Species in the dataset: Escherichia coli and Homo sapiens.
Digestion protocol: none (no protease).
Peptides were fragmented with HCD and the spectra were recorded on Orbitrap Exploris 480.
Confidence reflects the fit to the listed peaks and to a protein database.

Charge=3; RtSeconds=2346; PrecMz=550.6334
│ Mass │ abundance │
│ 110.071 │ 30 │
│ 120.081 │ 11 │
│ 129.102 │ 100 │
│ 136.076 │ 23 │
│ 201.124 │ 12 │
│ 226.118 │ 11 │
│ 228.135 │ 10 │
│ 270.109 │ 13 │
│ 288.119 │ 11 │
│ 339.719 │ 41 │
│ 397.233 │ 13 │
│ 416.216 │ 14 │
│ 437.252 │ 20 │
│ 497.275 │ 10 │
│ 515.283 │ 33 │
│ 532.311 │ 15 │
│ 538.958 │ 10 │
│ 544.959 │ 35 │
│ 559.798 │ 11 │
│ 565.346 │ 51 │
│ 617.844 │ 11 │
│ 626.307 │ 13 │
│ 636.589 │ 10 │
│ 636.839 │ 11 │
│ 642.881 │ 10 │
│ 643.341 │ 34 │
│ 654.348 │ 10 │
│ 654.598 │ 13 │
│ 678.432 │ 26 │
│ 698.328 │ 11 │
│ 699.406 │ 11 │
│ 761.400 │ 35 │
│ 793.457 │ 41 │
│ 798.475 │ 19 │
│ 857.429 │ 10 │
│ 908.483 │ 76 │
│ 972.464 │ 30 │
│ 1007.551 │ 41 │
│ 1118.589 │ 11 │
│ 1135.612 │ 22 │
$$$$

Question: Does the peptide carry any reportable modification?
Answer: No, there is none to report.

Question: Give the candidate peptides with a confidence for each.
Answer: KGTEVQVDDIKRVY
Conf.: 0.99

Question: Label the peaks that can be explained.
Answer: 908.483 = y(7), 565.346 = y(4), 339.719 = y(5)^2+, 1007.551 = y(8), 793.457 = y(6), 544.959 = parent-NH3^3+, 761.400 = y(13)^2+, 643.341 = b(6), 515.283 = b(5), 972.464 = b(9), 678.432 = y(5), 136.076 = Imm-Y, 1135.612 = y(9), 437.252 = y(3), 416.216 = b(4), 397.233 = y(6)^2+, 270.109 = internal GTE-H2O, 288.119 = internal GTE, 559.798 = y(9)-NH3^2+, 617.844 = y(10)^2+, 1118.589 = y(9)-NH3, 228.135 = internal VQ, 497.275 = b(5)-H2O, 857.429 = b(8)

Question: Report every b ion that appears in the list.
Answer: b4, b5, b6, b8 and b9.

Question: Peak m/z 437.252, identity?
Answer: m/z: 437.252 | Ion: y(3) | Description: the last 3 residues (RVY), charge 1+